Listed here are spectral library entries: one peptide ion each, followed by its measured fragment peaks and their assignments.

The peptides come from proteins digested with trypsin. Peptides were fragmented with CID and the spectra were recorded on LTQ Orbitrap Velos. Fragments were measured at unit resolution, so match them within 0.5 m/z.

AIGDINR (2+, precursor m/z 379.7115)
147.08 2
157.07 22 a2 or y1-H2O
175.10 2 y1
185.09 19 b2
200.13 10
228.22 8
242.19 1
289.15 2 y2
322.70 4
335.18 1
341.84 1
344.23 4 y6++
351.34 1
357.28 5 b4
361.07 4
362.27 10
363.21 1
370.58 16 prec-H2O++
371.26 15
373.19 1
402.32 8 y3
463.89 1
470.41 1
490.07 2
512.39 2
513.34 3
515.43 2
516.64 1
517.37 3 y4
531.36 29
532.35 2
574.37 100 y5
575.34 7 y5 M+1
584.39 1 b6
611.39 5
612.48 2
620.44 3
644.47 1
654.43 6
Match confidence: 99%

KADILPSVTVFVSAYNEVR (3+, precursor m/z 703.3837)
428.26 10 b4
469.47 8 y8++
484.39 7
503.88 11
512.84 10 b10++
515.31 8
517.30 22 y4
541.28 28
542.50 7
545.40 8
572.46 8
574.12 11
579.38 8
585.51 9
586.56 33 b11++
595.97 9
603.61 16
614.59 8
622.01 12
623.57 10
631.40 14
635.81 38 b12++
636.47 11
641.71 12
645.43 8
646.40 10
647.41 7
648.74 8
651.22 8
658.60 8
659.62 16
662.02 7
663.46 16
664.27 7
665.48 17
667.14 17
670.27 13
672.20 7
673.31 7
674.45 11
675.58 8
678.39 10
679.54 35 b13++
680.45 70 y5
681.48 27 y5 M+1
682.38 8
683.26 9
684.58 20
685.58 100
686.49 24
689.84 8
691.08 19
691.96 21
693.66 16
694.55 9
714.87 8 b14++
715.53 14
730.50 14
744.54 9
751.41 30 y6
752.54 11 y6 M+1
784.02 7
787.72 10
796.78 26 b15++
797.68 8
800.67 7
819.58 10
820.53 10
821.49 8
823.59 7
831.33 9
838.51 57 y7
839.49 12 y7 M+1
843.52 13
854.30 38
856.19 9
856.87 17
858.53 8
860.69 14
874.72 9
882.73 9
889.32 8
899.96 9
903.73 10
907.81 11
908.45 10
909.07 13
910.90 7
911.69 7
918.21 39 b17++
919.58 12
932.61 26
937.66 16
939.73 7
940.67 11
958.74 7
967.42 29
968.08 39
1024.63 11 b10
1084.66 11 y9
Match confidence: 99%